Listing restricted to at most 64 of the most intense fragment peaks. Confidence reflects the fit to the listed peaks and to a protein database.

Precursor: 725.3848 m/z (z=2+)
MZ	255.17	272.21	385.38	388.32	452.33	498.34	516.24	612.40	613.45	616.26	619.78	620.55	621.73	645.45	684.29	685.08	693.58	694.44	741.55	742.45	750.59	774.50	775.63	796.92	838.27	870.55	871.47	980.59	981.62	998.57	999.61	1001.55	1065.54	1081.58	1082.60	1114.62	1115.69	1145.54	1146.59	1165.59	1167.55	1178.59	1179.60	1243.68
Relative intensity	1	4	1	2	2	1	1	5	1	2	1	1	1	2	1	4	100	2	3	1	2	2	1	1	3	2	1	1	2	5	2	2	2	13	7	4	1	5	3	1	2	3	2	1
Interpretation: [iTRAQ8plex]-M[Oxidation]QEENLIPR, 90%
Calculated monoisotopic mass: 1448.7600 Da
Error: -3.4 ppm
Explained intensity: 15%
Bond coverage: 6 of 8
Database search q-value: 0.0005
Protein match: Leucine-rich PPR motif-containing protein, mitochondrial (Lrpprc, Q5SGE0)
Location: 980-988
Measured neutral mass: 1448.755 Da
Fragment annotation:
m/z 272.21: y(2)+
m/z 612.40: y(5)+
m/z 741.55: y(6)+
m/z 870.55: y(7)+
m/z 998.57: y(8)+
m/z 1065.54: b(6)+
m/z 1178.59: b(7)+
m/z 613.45: y(5)+ isotope
m/z 742.45: y(6)+ isotope
m/z 871.47: y(7)+ isotope
m/z 999.61: y(8)+ isotope
m/z 1179.60: b(7)+ isotope

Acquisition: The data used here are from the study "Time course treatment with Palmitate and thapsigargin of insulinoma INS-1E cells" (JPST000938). The sample under study is from Rattus rattus. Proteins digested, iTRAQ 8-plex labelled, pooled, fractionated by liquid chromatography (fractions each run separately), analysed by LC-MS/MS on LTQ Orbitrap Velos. Experimental condition: material: INS-1E insulinoma cells; strain: INS-1E. Protease: trypsin. Fragmentation by CID; spectra measured on LTQ Orbitrap Velos. Fragment masses are of low resolution, good to about 0.5 m/z.